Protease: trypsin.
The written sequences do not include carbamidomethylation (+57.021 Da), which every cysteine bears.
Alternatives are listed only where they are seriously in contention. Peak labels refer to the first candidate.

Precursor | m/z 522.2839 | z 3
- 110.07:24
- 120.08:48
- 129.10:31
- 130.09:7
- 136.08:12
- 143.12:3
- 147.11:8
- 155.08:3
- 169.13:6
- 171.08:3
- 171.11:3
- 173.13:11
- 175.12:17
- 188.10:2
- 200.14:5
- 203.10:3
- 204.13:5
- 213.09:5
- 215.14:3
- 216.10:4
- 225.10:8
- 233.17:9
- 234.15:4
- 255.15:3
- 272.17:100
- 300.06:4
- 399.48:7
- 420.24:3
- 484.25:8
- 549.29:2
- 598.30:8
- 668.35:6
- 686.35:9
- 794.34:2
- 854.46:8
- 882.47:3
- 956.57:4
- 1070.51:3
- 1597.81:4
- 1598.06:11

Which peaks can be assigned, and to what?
{"175.12": "y1", "272.17": "y2", "484.25": "y4", "598.30": "y5", "1070.51": "y9", "171.11": "b2", "854.46": "b8", "255.15": "y2-NH3", "143.12": "a2"}

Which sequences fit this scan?
IGPVKEETLNPDPR
Estimated probability: 0.99